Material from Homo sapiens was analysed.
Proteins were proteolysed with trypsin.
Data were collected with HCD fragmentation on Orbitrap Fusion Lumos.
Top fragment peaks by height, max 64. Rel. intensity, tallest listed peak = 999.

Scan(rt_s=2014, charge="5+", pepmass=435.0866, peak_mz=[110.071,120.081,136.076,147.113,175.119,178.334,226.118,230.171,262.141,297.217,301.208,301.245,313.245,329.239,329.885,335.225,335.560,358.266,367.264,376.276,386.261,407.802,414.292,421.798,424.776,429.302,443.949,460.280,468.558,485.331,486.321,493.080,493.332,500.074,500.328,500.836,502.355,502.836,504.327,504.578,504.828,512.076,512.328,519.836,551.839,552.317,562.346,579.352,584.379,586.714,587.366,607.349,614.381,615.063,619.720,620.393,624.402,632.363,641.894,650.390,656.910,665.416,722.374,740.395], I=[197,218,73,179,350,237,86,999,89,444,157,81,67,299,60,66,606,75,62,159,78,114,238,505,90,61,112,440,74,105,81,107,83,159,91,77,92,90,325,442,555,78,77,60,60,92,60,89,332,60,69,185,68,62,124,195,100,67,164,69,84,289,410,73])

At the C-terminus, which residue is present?
R = arginine.

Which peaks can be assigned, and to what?
* 175.119 = y1
* 297.217 = y3^3+
* 502.836 = y4^2+
* 335.560 = y4^3+
* 665.416 = y7^2+
* 443.949 = y7^3+
* 586.714 = y9^3+
* 624.402 = y10^3+
* 301.208 = b1
* 414.292 = b2
* 485.331 = b3
* 421.798 = b4^2+
* 584.379 = b7^2+
* 641.894 = b8^2+
* 551.839 = y5-17^2+
* 656.910 = y7-17^2+
* 230.171 = whole tag

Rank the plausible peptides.
#1 (tmt)-ALAK(tmt)PLDDK(tmt)K(tmt)R	99%

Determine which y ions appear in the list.
y1, y3, y4, y7, y9 and y10.